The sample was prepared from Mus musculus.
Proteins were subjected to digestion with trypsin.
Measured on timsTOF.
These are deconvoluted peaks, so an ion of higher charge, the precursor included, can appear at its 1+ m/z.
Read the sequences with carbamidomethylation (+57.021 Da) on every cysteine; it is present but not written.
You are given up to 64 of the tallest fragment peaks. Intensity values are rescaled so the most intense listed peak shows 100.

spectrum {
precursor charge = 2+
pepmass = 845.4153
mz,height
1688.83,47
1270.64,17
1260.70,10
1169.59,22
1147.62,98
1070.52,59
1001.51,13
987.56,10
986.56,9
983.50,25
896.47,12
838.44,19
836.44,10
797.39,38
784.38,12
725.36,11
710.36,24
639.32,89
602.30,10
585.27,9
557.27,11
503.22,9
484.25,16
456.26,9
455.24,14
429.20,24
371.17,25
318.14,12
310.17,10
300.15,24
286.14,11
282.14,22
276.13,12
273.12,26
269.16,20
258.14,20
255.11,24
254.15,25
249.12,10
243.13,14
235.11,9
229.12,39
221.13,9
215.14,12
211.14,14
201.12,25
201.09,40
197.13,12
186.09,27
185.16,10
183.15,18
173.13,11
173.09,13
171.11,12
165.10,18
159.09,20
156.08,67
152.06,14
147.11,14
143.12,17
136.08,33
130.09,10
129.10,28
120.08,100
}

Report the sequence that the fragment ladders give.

The uncharged mass of the precursor at m/z 845.4153 (2+) is 1688.816 Da.

The y ladder begins at 19.018 (water plus a proton) and is read from the C-terminus:
y1 156.08: +137.06 = H
y2 269.16: +113.08 = L/I
y3 455.24: +186.08 = W
y5 639.32: +184.08 = a gap that may be P + S (this step gives no order)
y6 710.36: +71.04 = A
y7 797.39: +87.03 = S
y8 896.47: +99.08 = V
y9 983.50: +87.03 = S
y10 1070.52: +87.02 = S
y11 1169.59: +99.07 = V
y12 1270.64: +101.05 = T
Taking the last y ion from MH+ leaves 419.18 = residues left unassigned

b ladder as read from the N-terminus, with a proton (1.007) as the base:
b2 186.09: +185.08 = a gap that may be A + N, or G + Q (this step gives no order)
b3 273.12: +87.03 = S

From b 273.12, y 1270.64 and the neutral mass: 147.07 = F

Result: {185.08}SFTVSSVSA{184.08}WLH, incomplete where a mass is shown. L is written for L/I.

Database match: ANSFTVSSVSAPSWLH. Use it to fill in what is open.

185.08 = AN (calculated 185.080)
184.08 = PS (calculated 184.085)
Calculated mass 1688.816 Da; observed 1688.816 Da.

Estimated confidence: 99%
Peak labels: immonium F at 120.08, y1 at 156.08, immonium W at 159.09, TV-CO internal at 173.13, b2 at 186.09, TV internal at 201.12, FT-CO internal at 221.13, SF internal at 235.11, FT internal at 249.12, b3-H2O at 255.11, VSA internal at 258.14, y2 at 269.16, b3 at 273.12, PSW internal at 371.17, y3 at 455.24, PSWL internal at 484.25, b5-H2O at 503.22, b6-H2O at 602.30, y5 at 639.32, y6 at 710.36, y7 at 797.39, y8 at 896.47, y9 at 983.50, y10 at 1070.52, y11 at 1169.59, y12 at 1270.64